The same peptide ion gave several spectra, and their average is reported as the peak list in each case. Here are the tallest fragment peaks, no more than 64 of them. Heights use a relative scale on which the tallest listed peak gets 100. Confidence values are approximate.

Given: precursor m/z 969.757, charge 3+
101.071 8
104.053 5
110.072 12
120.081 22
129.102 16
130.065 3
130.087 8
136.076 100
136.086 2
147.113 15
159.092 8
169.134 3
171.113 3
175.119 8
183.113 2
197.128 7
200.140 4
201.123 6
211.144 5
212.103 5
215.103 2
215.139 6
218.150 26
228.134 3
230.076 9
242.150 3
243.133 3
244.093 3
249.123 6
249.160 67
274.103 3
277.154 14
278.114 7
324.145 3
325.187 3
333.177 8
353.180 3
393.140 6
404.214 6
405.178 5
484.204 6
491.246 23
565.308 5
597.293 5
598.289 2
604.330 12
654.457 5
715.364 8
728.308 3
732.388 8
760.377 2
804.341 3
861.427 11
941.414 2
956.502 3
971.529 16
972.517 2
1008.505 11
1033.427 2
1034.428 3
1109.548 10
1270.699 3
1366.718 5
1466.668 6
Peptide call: LYN[+0.9840]DGEFWHFMNNETFEQLSADAK
Chance of being right: 95%
PTMs: deamidation on N3
Chemical formula: C131H179N31O43S
Calculated mass: 2906.2494 Da
Bond coverage: 12 of 23
Protein: Elongation factor P (efp, P0A6N4)
Position in protein: 75-98
Order taken from the database: L1-Y2, N3-M11, N12-E14
Marked peaks: 136.076 -> Y immonium, 249.160 -> a2, 218.150 -> y2, 491.246 -> y5, 120.081 -> F immonium, 129.102 -> y1-H2O, 147.113 -> y1, 277.154 -> b2, 110.072 -> H immonium, 604.330 -> y6, 1008.505 -> y9, 861.427 -> y8, 1109.548 -> y10, 715.364 -> y7-NH3, 732.388 -> y7, 159.092 -> W immonium, 333.177 -> y3, 101.071 -> Q immonium, 130.087 -> y1-NH3, 404.214 -> y4, 1466.668 -> y13, 249.123 -> internal TF, 201.123 -> y2-NH3, 104.053 -> M immonium, 405.178 -> internal FEQ, 200.140 -> y2-H2O, 244.093 -> internal NE, 274.103 -> internal SAD, 242.150 -> internal QL, 324.145 -> internal WH

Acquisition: The sample was taken from Escherichia coli. Fragmentation | HCD.